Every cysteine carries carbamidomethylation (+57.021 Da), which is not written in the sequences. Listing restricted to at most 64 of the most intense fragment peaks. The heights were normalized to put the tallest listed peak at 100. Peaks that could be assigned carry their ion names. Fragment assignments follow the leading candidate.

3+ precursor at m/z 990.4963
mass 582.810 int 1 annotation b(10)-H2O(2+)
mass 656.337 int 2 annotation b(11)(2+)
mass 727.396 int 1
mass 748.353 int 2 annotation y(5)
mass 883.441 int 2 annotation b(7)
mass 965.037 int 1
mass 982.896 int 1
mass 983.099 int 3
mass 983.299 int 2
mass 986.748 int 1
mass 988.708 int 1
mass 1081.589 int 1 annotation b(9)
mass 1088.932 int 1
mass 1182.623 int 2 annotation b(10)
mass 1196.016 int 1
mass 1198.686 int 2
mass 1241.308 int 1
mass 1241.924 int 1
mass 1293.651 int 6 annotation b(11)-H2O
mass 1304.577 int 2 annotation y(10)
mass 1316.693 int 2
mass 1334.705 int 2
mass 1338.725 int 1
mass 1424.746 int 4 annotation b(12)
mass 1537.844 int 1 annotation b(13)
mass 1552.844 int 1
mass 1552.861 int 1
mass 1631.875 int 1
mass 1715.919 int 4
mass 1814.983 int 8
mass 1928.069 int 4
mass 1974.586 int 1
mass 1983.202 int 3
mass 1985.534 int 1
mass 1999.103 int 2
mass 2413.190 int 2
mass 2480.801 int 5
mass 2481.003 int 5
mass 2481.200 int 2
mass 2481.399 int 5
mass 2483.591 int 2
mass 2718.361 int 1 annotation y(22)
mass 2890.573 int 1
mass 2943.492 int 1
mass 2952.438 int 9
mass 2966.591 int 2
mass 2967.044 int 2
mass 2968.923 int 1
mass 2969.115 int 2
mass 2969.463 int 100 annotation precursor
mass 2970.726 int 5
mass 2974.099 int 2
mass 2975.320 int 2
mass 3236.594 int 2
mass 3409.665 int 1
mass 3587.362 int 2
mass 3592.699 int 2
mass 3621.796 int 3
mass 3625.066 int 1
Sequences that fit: {"HNYNILQVVTELLQVNNNDWYSHR": "90%"}
Mods: none
Formula: C132H197N39O40
Precursor error: +3.1 ppm
Share of listed intensity explained: 53%
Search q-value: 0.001
Taxon: Mus musculus
Order taken from the database: H1-N2, Y3-Q7, V15-D19, W20-R24

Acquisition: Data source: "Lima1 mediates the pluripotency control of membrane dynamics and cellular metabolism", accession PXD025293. In terms of species, the sample is from Mus musculus. The sample: treatment: proximity-dependent biotinylation of Lima1 interactors; extract: anti-biotin antibody enrichment of biotinylated peptides. Proteins were cut into peptides with trypsin. Measured on timsTOF Pro. The peak lists were processed by MaxQuant, which moves fragments of known charge to their 1+ m/z.